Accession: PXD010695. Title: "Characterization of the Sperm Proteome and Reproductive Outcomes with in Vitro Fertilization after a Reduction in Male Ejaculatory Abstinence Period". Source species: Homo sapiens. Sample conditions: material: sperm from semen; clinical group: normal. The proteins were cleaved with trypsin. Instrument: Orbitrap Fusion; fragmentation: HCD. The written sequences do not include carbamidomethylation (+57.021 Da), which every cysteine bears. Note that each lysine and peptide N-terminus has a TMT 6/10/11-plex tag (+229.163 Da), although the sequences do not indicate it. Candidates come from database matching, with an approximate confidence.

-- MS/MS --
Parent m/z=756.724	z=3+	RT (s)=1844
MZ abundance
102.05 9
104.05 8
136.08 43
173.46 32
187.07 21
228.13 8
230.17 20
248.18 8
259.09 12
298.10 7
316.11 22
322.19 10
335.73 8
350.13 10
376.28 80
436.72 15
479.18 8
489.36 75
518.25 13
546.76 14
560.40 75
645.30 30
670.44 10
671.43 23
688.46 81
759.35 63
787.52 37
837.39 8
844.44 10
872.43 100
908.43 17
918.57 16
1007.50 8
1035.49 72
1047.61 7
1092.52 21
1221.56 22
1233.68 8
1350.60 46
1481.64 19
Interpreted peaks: {"376.28": "y1", "489.36": "y2", "560.40": "y3", "688.46": "y4", "787.52": "y5", "918.57": "y6", "1047.61": "y7", "1233.68": "y9", "645.30": "b5", "759.35": "b6", "872.43": "b7", "1035.49": "b8", "1092.52": "b9", "1221.56": "b10", "1350.60": "b11", "1481.64": "b12", "670.44": "y4-H2O", "671.43": "y4-NH3", "844.44": "a7", "1007.50": "a8", "187.07": "int GE", "228.13": "int NL", "259.09": "int EE", "298.10": "int GEE-H2O", "316.11": "int GEE", "350.13": "int YGE", "479.18": "int YGEE", "102.05": "immonium E", "104.05": "immonium M", "136.08": "immonium Y", "230.17": "tag ion"}
Top hit: EGGGN[+0.9840]NLYGEEMVQALK - 0.90
PTMs: deamidation on N5; Chemical formula: C92[13C]8H160N22[15N]2O33S; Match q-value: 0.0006; Protein: Glutathione synthetase (GSS, P48637); Residues: 368-384; Residues whose order the peaks leave open: E1-N5